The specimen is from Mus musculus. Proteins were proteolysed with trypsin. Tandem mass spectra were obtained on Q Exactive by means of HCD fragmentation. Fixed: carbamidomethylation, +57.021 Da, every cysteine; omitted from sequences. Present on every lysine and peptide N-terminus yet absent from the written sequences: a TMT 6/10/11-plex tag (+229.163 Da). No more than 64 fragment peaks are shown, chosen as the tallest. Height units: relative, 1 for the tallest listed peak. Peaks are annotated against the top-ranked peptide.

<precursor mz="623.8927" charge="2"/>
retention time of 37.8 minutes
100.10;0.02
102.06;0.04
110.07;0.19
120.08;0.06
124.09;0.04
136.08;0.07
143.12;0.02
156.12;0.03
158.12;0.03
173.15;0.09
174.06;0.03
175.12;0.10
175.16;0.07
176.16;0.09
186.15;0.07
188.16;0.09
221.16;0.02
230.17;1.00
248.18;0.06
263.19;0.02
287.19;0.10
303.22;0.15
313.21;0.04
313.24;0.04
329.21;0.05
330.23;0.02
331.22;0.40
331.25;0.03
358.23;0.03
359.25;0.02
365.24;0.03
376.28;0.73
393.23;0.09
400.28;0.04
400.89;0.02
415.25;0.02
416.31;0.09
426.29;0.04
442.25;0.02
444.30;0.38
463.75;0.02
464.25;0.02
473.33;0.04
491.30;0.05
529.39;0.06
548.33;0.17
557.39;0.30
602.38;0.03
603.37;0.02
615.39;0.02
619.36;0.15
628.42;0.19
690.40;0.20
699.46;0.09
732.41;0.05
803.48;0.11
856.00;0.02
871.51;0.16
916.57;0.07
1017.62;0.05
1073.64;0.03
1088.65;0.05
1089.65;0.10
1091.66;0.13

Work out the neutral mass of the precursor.
Computed: 1245.771 Da. Method: (m/z − 1.00728) × 2.

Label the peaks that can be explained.
376.28 → y1
491.30 → y2
548.33 → y3
619.36 → y4
690.40 → y5
803.48 → y6
916.57 → y7
331.22 → b1
444.30 → b2
557.39 → b3
628.42 → b4
699.46 → b5
871.51 → b7
359.25 → y1-17
426.29 → b2-18
303.22 → a1
416.31 → a2
529.39 → a3
230.17 → cleaved tag

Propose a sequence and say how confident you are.
1. TLLAAGDK [confident, 99%]

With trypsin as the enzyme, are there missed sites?
It has none.

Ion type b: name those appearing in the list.
b1, b2, b3, b4, b5 and b7.

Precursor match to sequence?
Theoretical m/z = 623.8922, thus error = +0.8 ppm.

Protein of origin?
Parvalbumin alpha (Pvalb, P32848), residues 85 to 92.